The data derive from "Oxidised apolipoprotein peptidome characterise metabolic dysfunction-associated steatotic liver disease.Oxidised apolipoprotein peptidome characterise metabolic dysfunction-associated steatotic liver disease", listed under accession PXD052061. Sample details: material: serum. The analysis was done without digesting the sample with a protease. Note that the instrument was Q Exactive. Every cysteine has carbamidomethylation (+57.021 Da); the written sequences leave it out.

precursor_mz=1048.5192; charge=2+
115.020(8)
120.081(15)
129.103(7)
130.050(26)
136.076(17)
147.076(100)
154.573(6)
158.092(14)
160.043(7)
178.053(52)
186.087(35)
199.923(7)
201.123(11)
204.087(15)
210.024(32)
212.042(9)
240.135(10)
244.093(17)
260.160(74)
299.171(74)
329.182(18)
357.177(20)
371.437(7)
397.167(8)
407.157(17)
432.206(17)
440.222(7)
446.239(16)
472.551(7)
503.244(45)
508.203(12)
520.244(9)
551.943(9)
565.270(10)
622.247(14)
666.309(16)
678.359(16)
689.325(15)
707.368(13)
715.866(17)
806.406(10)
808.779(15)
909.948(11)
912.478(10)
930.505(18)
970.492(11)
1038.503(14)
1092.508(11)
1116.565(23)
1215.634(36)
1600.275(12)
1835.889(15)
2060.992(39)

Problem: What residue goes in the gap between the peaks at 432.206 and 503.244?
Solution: The gap comes to 71.038. The residue that fits is alanine (A), residue mass 71.037.

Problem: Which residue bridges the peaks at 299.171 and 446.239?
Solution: Gap of 147.068 observed, consistent with residue mass 147.068 for phenylalanine (F).

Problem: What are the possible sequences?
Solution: {"NALFQDKLGEVNTYAGDLQ": 0.99}

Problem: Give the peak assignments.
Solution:
imm. F: 120.081
y1-NH3: 130.050
imm. Y: 136.076
y1: 147.076
a2: 158.092
b2: 186.087
int. QD: 244.093
y2: 260.160
b3: 299.171
y3-H2O: 357.177
int. YAGD: 407.157
y4: 432.206
b4: 446.239
y5: 503.244
y6: 666.309
b6: 689.325
b13²⁺: 715.866
b8: 930.505
b9-NH3: 970.492
b10: 1116.565
b11: 1215.634

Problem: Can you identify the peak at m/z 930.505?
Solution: It is b8 at m/z 930.505: the first 8 residues (NALFQDKL), charge 1+.